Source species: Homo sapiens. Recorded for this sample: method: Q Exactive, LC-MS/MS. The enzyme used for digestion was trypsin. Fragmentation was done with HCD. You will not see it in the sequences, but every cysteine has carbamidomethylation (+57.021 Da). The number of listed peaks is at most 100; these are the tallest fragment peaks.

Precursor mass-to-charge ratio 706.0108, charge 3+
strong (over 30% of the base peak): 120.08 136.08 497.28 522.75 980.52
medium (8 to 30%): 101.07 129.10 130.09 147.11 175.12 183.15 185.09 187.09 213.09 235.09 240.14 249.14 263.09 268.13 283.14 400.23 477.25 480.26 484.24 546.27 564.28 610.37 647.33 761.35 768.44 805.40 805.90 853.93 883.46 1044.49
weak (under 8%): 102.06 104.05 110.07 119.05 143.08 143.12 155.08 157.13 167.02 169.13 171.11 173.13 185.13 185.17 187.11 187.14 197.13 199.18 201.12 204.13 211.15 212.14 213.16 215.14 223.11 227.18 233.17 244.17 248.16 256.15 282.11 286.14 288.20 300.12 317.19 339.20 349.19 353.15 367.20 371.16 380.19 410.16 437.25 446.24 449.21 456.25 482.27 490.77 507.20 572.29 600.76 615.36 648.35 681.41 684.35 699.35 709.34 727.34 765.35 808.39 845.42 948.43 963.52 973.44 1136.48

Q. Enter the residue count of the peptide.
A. Its length is 19 residues.

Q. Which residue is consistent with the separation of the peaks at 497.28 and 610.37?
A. The difference is 113.09, which corresponds to leucine or isoleucine (L/I), residue mass 113.08.

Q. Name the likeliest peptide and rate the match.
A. MMFPPPGQSYPDSALPPQR
ID confidence: 99%
Other contenders: none close

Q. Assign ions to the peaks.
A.
imm Q	101.07
imm M	104.05
imm F	120.08
imm Y	136.08
int. PG	155.08
int. AL-CO	157.13
y1+	175.12
int. LP-CO	183.15
int. PD-CO	185.09
int. AL	185.13
int. LP	211.15
int. PD	213.09
a2+	235.09
y4++	249.14
b2+	263.09
int. PDS-H2O	282.11
int. PGQ	283.14
int. PDS	300.12
int. PPPG	349.19
int. PDSA	371.16
int. PPGQ	380.19
y3+	400.23
b3+	410.16
int. PPPGQ	477.25
y4-NH3+	480.26
int. PDSAL	484.24
y9++	490.77
y4+	497.28
b4+	507.20
int. PPPGQS	564.28
y10++	572.29
y5+	610.37
y6+	681.41
y13-H2O++	699.35
y7+	768.44
y15++	805.40
y15++ isotope	805.90
y16-NH3++	845.42
y16++	853.93
y8+	883.46
b9+	973.44
y9+	980.52
b10+	1136.48

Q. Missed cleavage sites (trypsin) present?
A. No site was missed.

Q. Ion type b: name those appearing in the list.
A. b2, b3, b4, b9 and b10.

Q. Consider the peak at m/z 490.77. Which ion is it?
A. Ion y9++ is the peak at m/z 490.77: the last 9 residues (PDSALPPQR), charge 2+.

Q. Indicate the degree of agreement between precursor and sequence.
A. +8.9 ppm, based on a calculated m/z of 706.0045.